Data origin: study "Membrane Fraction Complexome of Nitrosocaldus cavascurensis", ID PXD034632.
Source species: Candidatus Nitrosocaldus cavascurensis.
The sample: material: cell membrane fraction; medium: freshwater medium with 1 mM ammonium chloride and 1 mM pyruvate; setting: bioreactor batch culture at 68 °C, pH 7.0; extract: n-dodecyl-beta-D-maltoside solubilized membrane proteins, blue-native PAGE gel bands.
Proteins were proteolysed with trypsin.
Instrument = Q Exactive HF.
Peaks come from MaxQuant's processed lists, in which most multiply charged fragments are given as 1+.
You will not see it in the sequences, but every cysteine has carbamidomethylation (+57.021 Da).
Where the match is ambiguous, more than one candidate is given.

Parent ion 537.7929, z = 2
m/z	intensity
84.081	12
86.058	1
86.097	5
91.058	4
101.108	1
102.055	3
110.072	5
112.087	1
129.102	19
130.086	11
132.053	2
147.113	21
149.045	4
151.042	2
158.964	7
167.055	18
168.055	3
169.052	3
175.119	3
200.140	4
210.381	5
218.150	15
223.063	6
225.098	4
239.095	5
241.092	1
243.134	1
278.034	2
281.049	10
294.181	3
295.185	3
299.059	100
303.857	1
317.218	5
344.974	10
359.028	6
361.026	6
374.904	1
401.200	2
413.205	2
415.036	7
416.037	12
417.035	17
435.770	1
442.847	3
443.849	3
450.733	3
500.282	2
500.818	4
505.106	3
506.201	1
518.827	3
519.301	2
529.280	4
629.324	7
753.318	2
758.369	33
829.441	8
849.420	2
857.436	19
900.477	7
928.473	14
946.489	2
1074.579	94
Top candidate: RLTEEEVAK
Confidence: 99%
Molecular formula: C45H79N13O17
Calculated monoisotopic mass: 1073.5717 Da
Explained intensity: 50%
Cleavages seen: 5 of 8
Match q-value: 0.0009
Protein match: Proteasome subunit alpha (psmA, A0A2K5AQX7)
Position in protein: 223-231
Organism: Candidatus Nitrosocaldus
Measured neutral mass: 1073.571 Da
Order not fixed by the main ion series: R1-E4
Identified fragments: 84.081 (imm K-NH3), 86.097 (imm L/I), 101.108 (imm K), 102.055 (imm E), 112.087 (imm R-NH3), 129.102 (y1-H2O), 130.086 (y1-NH3), 147.113 (y1), 200.140 (y2-H2O), 218.150 (y2), 317.218 (y3), 450.733 (y8-H2O++), 500.282 (b4), 529.280 (prec-NH3++), 629.324 (b5), 758.369 (b6), 829.441 (a7), 857.436 (b7), 900.477 (a8), 928.473 (b8), 1074.579 (prec)